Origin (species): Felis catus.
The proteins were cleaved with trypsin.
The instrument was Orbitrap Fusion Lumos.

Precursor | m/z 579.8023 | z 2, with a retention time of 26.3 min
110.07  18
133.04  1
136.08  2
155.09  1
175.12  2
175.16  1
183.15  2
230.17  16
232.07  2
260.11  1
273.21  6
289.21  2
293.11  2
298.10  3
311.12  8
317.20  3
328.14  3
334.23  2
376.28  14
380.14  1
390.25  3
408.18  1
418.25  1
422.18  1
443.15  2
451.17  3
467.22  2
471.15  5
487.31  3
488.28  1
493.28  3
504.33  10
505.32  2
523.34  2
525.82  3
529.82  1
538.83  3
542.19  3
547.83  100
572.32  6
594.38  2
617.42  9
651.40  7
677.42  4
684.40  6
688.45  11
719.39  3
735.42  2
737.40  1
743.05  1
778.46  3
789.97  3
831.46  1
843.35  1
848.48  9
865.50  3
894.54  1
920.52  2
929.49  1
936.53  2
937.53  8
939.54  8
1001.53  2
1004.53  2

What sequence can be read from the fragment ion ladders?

Precursor (2+) at m/z 579.8023: neutral mass 1157.590 Da.

Starting from water plus a proton (19.018), the y series reads from the C-terminus:
y1 376.28: +357.26 = K(+229.16)
y2 504.33: +128.05 = Q
y3 617.42: +113.09 = L/I
y4 688.45: +71.03 = A
y5 848.48: +160.03 = C(+57.02)
Mass difference, last y ion to MH+: 310.12 = possibly F + Y, or M(+15.99) + Y

For the b series, read from the N-terminus and start from a proton (1.007):
b2 311.12: +310.11 = possibly F + Y, or M(+15.99) + Y
b3 471.15: +160.03 = C(+57.02)
b4 542.19: +71.04 = A
Difference between MH+ less water and the last b ion: 598.40 = a gap, left open

So far the sequence reads <310.11>C(cam)ALQK(tmt), with masses in place of the unread parts. Leu and Ile weigh the same, so both are written L.

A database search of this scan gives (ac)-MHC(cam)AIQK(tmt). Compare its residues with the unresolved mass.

The gap of 310.11 is (ac)-MH, calculated 310.110.
The whole peptide comes to 1157.589 Da, against 1157.590 measured.

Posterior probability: 99%
Ion assignments:
Imm-H 110.07
intact tag 230.17
y1 376.28
y4 688.45
y2 504.33
y5 848.48
y3 617.42
b2 311.12
b3 471.15
b4 542.19
y6++ 493.28
y2-NH3 487.31
a3 443.15
b2-H2O 293.11
Imm-C(cam) 133.04
y5-NH3 831.46